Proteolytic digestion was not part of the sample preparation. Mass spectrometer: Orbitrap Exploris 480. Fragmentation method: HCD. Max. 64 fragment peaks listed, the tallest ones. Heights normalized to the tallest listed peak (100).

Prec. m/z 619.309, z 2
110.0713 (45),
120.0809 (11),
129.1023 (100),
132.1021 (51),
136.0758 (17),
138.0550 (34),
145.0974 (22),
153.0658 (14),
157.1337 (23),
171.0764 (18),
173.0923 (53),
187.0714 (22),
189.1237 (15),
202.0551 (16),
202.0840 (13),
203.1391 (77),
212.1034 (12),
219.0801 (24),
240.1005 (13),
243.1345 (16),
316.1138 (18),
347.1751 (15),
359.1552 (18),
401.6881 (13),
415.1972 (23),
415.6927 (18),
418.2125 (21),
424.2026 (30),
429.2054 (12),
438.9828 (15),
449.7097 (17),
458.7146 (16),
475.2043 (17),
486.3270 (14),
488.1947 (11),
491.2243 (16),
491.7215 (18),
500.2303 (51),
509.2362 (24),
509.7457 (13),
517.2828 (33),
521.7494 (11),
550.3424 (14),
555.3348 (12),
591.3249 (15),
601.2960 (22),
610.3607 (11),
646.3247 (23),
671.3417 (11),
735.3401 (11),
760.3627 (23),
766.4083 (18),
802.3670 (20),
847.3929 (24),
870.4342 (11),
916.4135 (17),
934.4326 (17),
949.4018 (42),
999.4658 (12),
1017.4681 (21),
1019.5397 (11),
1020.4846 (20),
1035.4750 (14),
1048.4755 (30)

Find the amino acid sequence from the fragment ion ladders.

The 2+ precursor ion, m/z 619.309, has neutral mass 1236.603 Da.

y fragments, read from the C-terminus, starting with one water and one proton (19.018):
y1 132.1021: +113.0843 = L/I
y2 203.1391: +71.0370 = A
y? 1019.5397: +816.4006 = a gap that this step does not resolve
Beyond the last y ion, up to the whole peptide (MH+): 218.07 = a mass that would fit A + M(+15.99), or M + S

b ions: N-terminus first, starting mass one proton (1.007):
b2 219.0801: +218.0728 = a mass that would fit A + M(+15.99), or M + S
b3 347.1751: +128.0950 = K
b4 418.2125: +71.0374 = A
b5 517.2828: +99.0703 = V
b6 646.3247: +129.0419 = E
b7 760.3627: +114.0380 = N
b8 847.3929: +87.0302 = S
b9 934.4326: +87.0397 = S
b10 1035.4750: +101.0424 = T
Final b -> MH+ less water: 184.13 = a mass that would fit A + L/I

These singly charged ions give only part of the sequence: [218.0728]KAVENSSTAL. Read L as L or I.

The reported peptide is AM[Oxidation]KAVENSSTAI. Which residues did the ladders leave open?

AM[Oxidation] weighs 218.073, for the gap of 218.0728.
Its calculated mass is 1236.602 Da, and the precursor gives 1236.603.

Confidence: confident, 99%
Labelled peaks: 132.1021 = y1, 203.1391 = y2, 219.0801 = b2, 347.1751 = b3, 415.1972 = b8-H2O²⁺, 415.6927 = b8-NH3²⁺, 418.2125 = b4, 424.2026 = b8²⁺, 458.7146 = b9-H2O²⁺, 509.2362 = b10-H2O²⁺, 517.2828 = b5, 646.3247 = b6, 760.3627 = b7, 847.3929 = b8, 870.4342 = b9-CH4SO, 916.4135 = b9-H2O, 934.4326 = b9, 1017.4681 = b10-H2O, 1019.5397 = y10, 1035.4750 = b10